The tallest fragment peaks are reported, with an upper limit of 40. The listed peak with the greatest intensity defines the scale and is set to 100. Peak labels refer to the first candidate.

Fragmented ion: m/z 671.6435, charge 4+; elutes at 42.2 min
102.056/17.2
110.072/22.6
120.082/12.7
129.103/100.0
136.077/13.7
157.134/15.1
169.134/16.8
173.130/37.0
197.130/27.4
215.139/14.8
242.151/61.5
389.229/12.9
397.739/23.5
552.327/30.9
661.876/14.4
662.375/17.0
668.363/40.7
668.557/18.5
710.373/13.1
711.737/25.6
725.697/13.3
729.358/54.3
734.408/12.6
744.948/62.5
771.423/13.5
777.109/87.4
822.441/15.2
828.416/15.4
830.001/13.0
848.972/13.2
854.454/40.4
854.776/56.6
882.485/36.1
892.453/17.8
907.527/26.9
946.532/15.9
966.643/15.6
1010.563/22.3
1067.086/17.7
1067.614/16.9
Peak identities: 102.06 = imm E; 136.08 = imm Y; 242.15 = b_3; 661.88 = y_11++; 662.38 = y_11++ isotope; 711.74 = y_18+++; 777.11 = y_20+++; 882.49 = y_15++; 946.53 = y_16++; 1010.56 = y_17++; 1067.09 = y_18++
Proposed sequence: GALIPVLQKAQEIYGYLPADVLRR
Chance of being right: 90%
Modified residues: none
Theoretical neutral mass: 2682.5221 Da
Bond coverage: 7 of 23
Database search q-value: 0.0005
Protein match: NADH-quinone oxidoreductase subunit E-like (DEACI_0616, A0A8S0WX46)
Position in protein: 28-51

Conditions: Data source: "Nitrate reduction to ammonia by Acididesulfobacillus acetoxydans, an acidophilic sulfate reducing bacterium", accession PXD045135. organism=Acididesulfobacillus acetoxydans. Sample conditions: strain: DSM 29876; material: cells; medium: anoxic basal medium with glycerol and yeast extract; time: mid-exponential phase; treatment: sulfate as electron acceptor (20 mM sulfate). Digested with trypsin. Which instrument and fragmentation? Orbitrap Exploris 480 and HCD.